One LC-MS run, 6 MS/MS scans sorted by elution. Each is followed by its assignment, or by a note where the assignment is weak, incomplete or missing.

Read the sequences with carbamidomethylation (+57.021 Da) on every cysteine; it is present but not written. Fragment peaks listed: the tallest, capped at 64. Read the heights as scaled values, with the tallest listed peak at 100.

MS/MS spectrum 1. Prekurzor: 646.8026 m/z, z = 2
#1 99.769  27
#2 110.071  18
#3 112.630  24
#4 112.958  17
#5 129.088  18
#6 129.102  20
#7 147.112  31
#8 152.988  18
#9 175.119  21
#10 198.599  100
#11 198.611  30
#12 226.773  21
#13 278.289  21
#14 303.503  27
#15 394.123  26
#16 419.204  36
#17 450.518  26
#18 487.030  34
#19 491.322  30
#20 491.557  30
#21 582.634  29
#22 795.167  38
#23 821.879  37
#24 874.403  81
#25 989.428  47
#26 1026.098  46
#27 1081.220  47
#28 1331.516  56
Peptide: FRDPNENTGSR
Confidence in the match: 0.90
Elemental formula: C52H81N19O20
Explained peaks: y1 at 175.12, b3 at 419.20, y8 at 874.40, y9 at 989.43

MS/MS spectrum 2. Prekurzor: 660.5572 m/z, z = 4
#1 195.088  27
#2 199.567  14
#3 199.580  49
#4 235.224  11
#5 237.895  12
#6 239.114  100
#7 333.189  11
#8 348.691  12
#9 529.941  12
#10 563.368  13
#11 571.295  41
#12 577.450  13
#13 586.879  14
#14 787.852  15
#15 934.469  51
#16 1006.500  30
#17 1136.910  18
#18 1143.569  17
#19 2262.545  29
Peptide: THQYTTPVHGEQTDESKETHASR
Confidence in the match: 0.60
Lower-ranked matches: other - 0.40
Explained peaks: b2 at 239.11, y3 at 333.19, y5 at 571.30, y14^2 at 787.85

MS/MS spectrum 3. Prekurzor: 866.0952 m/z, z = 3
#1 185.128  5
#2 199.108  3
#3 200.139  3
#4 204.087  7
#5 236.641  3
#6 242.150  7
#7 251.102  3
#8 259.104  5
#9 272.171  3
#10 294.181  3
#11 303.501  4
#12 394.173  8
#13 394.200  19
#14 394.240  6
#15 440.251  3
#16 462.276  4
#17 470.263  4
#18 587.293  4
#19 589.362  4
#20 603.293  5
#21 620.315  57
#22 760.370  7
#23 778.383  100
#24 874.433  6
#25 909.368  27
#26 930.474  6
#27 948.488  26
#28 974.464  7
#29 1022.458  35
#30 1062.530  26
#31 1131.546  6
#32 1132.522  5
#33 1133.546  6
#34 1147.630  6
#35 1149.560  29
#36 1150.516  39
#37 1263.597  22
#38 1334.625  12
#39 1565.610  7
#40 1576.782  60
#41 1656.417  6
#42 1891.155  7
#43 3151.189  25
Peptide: DGNIDHQELQLALSNGIGTPFNSR
Confidence in the match: 0.90
Elemental formula: C110H174N34O39
Explained peaks: int LA at 185.13, int TP at 199.11, int LQ at 242.15, a3 at 259.10, y5-NH3 at 603.29, y5 at 620.32, y7-H2O at 760.37, y7 at 778.38, y8-NH3 at 874.43, b8 at 909.37, y9-H2O at 930.47, y9 at 948.49, b9 at 1022.46, y10 at 1062.53, y11-H2O at 1131.55, y11 at 1149.56, b10 at 1150.52, b11 at 1263.60, b12 at 1334.63

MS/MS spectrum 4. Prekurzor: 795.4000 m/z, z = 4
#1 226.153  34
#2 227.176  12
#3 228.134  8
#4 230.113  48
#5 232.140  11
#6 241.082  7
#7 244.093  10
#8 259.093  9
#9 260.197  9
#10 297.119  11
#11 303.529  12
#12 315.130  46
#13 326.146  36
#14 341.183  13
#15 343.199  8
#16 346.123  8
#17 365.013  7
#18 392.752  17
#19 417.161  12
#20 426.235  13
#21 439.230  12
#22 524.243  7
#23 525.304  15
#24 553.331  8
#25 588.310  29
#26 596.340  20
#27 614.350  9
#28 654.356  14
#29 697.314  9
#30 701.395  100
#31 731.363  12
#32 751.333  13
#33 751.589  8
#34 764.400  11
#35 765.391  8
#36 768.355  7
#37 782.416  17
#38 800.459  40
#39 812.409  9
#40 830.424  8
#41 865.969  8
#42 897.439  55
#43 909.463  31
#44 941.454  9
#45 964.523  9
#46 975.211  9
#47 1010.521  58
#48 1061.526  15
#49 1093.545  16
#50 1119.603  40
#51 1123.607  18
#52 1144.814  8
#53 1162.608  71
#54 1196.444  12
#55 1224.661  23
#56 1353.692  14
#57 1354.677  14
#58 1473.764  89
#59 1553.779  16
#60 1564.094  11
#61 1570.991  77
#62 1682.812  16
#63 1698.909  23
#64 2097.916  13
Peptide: TQITVASEEVPNNLEEAETLLDQHEQLK
Confidence in the match: 0.99
Elemental formula: C135H220N36O52
Explained peaks: b2 at 230.11, y2 at 260.20, int PNN at 326.15, b3 at 343.20, int SEE at 346.12, int ASEE at 417.16, b4-H2O at 426.24, int PNNL at 439.23, b5-H2O at 525.30, b6-H2O at 596.34, b6 at 614.35, y5 at 654.36, int PNNLEE at 697.31, y6-H2O at 764.40, y6-NH3 at 765.39, y6 at 782.42, b8-H2O at 812.41, b8 at 830.42, y7 at 897.44, b9-H2O at 941.45, y8 at 1010.52, y9 at 1123.61, y10 at 1224.66, y11 at 1353.69, y13 at 1553.78, y14 at 1682.81

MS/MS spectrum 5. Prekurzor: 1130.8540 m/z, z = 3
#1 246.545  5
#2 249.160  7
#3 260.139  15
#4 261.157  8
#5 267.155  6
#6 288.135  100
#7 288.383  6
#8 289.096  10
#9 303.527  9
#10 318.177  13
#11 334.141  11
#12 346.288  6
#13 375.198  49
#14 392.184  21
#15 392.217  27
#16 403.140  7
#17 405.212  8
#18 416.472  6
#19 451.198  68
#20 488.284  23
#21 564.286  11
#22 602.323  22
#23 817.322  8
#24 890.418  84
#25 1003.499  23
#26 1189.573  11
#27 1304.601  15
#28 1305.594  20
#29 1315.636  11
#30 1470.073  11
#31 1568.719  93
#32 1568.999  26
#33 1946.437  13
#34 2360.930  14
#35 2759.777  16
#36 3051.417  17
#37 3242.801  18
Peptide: TWYIQGTCATNSSGLFEGLDWLCQNLGGKN
Confidence in the match: 0.90
Elemental formula: C148H220N40O48S2
Explained peaks: a2 at 260.14, y2 at 261.16, b2 at 288.14, int CQ at 289.10, y3 at 318.18, int FEG at 334.14, y4 at 375.20, int CQN at 403.14, int YIQ at 405.21, b3 at 451.20, y5 at 488.28, b4 at 564.29, y6 at 602.32, y8 at 890.42, y9 at 1003.50, y10 at 1189.57, y11 at 1304.60, y11+i at 1305.59

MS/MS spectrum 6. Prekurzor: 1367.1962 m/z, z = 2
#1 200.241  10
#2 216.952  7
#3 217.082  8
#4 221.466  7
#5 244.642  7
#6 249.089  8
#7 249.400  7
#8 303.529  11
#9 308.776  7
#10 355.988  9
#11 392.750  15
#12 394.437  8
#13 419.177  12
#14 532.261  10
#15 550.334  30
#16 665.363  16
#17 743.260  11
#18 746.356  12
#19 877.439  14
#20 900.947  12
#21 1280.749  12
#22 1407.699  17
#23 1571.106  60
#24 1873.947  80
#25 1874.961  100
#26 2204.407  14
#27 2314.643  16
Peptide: TTSELVDIPLAWITTTNPDDYVIR
Confidence in the match: 0.90
Elemental formula: C123H193N29O41
Explained peaks: int SE at 217.08, b4 at 419.18, b5 at 532.26, y4 at 550.33, y5 at 665.36, b7 at 746.36, y7 at 877.44, y12 at 1407.70, y16 at 1874.96

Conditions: Organism: Schistosoma mansoni. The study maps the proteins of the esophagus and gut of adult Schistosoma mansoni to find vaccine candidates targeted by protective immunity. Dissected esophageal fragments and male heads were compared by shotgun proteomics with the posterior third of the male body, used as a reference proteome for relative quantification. The sample: material: esophageal fragment; time: adult, 45 days after mouse infection. The sample was digested using trypsin.